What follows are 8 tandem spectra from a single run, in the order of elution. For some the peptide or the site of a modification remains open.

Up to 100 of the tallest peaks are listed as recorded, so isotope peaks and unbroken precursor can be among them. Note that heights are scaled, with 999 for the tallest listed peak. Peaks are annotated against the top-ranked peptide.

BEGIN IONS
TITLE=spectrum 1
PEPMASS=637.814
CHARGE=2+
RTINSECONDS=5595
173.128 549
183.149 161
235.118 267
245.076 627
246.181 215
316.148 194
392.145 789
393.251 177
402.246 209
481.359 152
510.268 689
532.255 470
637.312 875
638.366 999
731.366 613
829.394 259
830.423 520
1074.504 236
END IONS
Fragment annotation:
y7: 731.366
a2: 173.128
y8: 830.423
y10: 1074.504
y4: 402.246
b3: 316.148
Putative peptide: SLDEVAEEGIGR 90%
Chemical formula: C52H87N15O22 | Explained intensity: 29% | Neutral mass: 1273.613 Da

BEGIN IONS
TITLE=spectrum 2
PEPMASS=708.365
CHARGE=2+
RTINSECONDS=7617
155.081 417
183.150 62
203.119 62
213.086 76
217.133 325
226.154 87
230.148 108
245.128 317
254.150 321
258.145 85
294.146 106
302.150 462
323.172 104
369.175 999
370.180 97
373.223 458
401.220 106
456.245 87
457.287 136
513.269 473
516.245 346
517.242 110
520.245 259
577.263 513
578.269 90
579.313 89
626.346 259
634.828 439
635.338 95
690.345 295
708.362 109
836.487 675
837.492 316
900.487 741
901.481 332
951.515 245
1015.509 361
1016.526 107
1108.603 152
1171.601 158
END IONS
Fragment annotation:
PGVD internal: 369.175
y8: 900.487
y8-CH4SO: 836.487
y5: 577.263
y5-CH4SO: 513.269
b3: 302.150
a4: 373.223
y12^2: 634.828
PG internal: 155.081
y9: 1015.509
b5: 516.245
a2: 217.133
PGV internal: 254.150
b2: 245.128
y8-CH4SO+i: 837.492
y6: 690.345
y6-CH4SO: 626.346
y4: 520.245
y9-CH4SO: 951.515
y11: 1171.601
p^2: 708.362
y2-CH4SO: 230.148
b4: 401.220
y2: 294.146
PGVD internal+i: 370.180
y5+i: 578.269
PGVDPI internal: 579.313
y4-CH4SO: 456.245
DP internal: 213.086
Putative peptide: FPGVDPILGPEM[Oxidation]K 99%
Chemical formula: C65H102N14O19S | Explained intensity: 87% | Neutral mass: 1414.715 Da

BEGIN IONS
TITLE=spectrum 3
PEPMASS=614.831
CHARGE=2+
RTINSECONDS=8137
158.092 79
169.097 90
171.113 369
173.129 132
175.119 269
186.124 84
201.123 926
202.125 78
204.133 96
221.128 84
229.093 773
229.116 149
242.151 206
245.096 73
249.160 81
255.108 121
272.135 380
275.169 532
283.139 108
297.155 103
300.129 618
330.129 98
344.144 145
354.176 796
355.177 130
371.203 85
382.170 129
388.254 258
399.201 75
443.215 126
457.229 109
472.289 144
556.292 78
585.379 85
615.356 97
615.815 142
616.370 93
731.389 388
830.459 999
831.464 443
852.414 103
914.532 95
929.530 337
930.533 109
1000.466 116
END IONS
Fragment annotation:
y8: 830.459
DL-CO internal: 201.123
b3: 229.093
b4: 300.129
y3: 275.169
y8+i: 831.464
y7: 731.389
a4: 272.135
AV internal: 171.113
y9: 929.530
y4: 388.254
LAG internal: 242.151
DL internal: 229.116
DDL internal: 344.144
b5-NH3: 382.170
VDDL internal: 443.215
y9+i: 930.533
DDLL internal: 457.229
VDD internal: 330.129
y2: 204.133
a5: 371.203
y2-H2O: 186.124
DL-CO internal+i: 202.125
b5: 399.201
Putative peptide: GGNAVVDDLLAGK 99%
Chemical formula: C52H89N15O19 | Explained intensity: 71% | Neutral mass: 1227.647 Da

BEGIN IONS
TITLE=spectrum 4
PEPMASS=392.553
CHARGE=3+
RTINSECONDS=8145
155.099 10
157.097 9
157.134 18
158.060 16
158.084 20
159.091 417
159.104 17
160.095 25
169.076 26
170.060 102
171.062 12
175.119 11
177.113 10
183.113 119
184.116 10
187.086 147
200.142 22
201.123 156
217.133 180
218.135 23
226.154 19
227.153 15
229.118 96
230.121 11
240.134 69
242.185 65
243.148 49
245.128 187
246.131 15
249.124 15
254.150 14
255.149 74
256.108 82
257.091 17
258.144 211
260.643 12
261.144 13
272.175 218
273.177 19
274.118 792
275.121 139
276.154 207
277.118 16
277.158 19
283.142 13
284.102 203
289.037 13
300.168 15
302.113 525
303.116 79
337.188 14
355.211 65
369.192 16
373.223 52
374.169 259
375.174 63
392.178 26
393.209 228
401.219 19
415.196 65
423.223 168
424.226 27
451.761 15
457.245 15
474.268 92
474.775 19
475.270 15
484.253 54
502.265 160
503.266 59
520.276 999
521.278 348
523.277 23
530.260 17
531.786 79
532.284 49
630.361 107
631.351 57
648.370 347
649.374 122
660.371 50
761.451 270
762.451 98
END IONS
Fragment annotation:
y4: 520.276
DW-CO internal: 274.118
DW internal: 302.113
W immonium: 159.091
y4+i: 521.278
y5: 648.370
y6: 761.451
PFE internal: 374.169
WI-CO internal: 272.175
y2-H2O: 258.144
y2: 276.154
PF internal: 245.128
PF-CO internal: 217.133
y3: 423.223
y4-H2O: 502.265
a2: 201.123
DW-CO internal+i: 275.121
y5+i: 649.374
y5-H2O: 630.361
y6+i: 762.451
b2: 229.118
y7^2: 474.268
DW internal+i: 303.116
y8^2: 531.786
b3: 415.196
IK internal: 242.185
PFE internal+i: 375.174
y4-H2O+i: 503.266
KPF internal: 373.223
y8^2+i: 532.284
y3+i: 424.226
W immonium+i: 160.095
PF-CO internal+i: 218.135
y2+i: 277.158
WI-CO internal+i: 273.177
KP internal: 226.154
FE internal: 277.118
FE-CO internal: 249.124
PF internal+i: 246.131
WI internal: 300.168
y4^2: 260.643
b2+i: 230.121
Putative peptide: IDWIKPFEK 99%
Chemical formula: C58H86N12O14 | Explained intensity: 80% | Neutral mass: 1174.637 Da

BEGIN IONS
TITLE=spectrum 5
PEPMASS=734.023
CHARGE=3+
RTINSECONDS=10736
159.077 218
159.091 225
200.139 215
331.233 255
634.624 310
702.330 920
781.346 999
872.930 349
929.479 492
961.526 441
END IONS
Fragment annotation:
b7: 781.346
y8: 961.526
y3: 331.233
W immonium: 159.091
GT internal: 159.077
y2-H2O: 200.139
Putative peptide: LHGTQDEIDTEEMWALIAK 60%
Neutral mass: 2199.047 Da

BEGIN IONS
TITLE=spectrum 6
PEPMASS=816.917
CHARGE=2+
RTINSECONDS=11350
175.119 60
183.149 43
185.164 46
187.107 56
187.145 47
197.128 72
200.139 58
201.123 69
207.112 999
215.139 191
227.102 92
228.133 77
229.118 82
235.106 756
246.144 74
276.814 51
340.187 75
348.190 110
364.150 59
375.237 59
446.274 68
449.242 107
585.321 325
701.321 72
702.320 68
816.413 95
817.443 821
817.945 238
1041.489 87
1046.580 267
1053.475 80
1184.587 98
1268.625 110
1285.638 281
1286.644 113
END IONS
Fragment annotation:
a2: 207.112
b2: 235.106
y5: 585.321
y11: 1285.638
IT internal: 215.139
y11+i: 1286.644
b3: 348.190
b4: 449.242
y10: 1184.587
PE internal: 227.102
y2-NH3: 229.118
y2-H2O: 228.133
PEI internal: 340.187
y2: 246.144
IT-H2O internal: 197.128
LS internal: 201.123
TFD internal: 364.150
IT-CO internal: 187.145
Putative peptide: SFITFDLSHPEINL 90%
Chemical formula: C76H113N17O23 | Explained intensity: 61% | Neutral mass: 1631.819 Da

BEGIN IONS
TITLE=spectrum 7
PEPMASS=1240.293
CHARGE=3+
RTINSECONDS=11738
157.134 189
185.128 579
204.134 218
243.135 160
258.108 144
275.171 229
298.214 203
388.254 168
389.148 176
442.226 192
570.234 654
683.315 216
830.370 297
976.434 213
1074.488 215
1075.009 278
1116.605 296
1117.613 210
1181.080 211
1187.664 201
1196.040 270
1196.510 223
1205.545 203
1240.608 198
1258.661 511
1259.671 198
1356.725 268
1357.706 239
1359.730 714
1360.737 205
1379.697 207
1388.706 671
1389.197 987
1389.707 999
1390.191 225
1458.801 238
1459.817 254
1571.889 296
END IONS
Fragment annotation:
y27^2+2i: 1389.707
y27^2+i: 1389.197
y14: 1359.730
y27^2: 1388.706
b2: 185.128
b7: 830.370
y11: 1116.605
y16: 1571.889
y15: 1458.801
y3: 275.171
y2: 204.134
b19^2: 1074.488
y11+i: 1117.613
y27-H2O^2: 1379.697
y14+i: 1360.737
b3: 298.214
a2: 157.134
C[Carbamidomethyl]DI internal: 389.148
y4: 388.254
IE internal: 243.135
EQ internal: 258.108
Putative peptide: ALIEQC[Carbamidomethyl]DIPVFHDDQHGTAIVTAAGMLNALELAGK 90%
Chemical formula: C162H260N44O52S2 | Explained intensity: 62% | Neutral mass: 3717.857 Da

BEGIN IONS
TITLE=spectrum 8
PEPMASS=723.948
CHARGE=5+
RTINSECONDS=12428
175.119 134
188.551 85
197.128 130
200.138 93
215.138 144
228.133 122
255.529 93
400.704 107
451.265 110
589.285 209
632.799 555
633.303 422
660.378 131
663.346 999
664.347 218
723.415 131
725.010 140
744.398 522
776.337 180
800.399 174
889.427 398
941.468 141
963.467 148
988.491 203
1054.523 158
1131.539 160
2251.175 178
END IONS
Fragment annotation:
y5: 663.346
y10^2: 632.799
y10^2+i: 633.303
y5+i: 664.347
y9^2: 589.285
y6: 800.399
y7: 963.467
a2: 215.138
b17^2: 941.468
y1: 175.119
NL internal: 228.133
y3: 451.265
y6^2: 400.704
NL-CO internal: 200.138
Putative peptide: ELGIEHGLMTTIHAYTNDQNLSDVYHPDLYR 90%
Chemical formula: C159H239N43O52S | Explained intensity: 59% | Neutral mass: 3614.704 Da

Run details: The sample was prepared from Pseudomonas aeruginosa PAO1. Cell pellets lysed in HEPES/SDS, benzonase, DTT/iodoacetamide, magnetic bead (SP3-like) clean-up, trypsin digestion; C18 nanoLC 240-min gradient on Q Exactive, DDA top10 and DIA 24 m/z windows. The digestion used trypsin. The mass spectrometer was Q Exactive.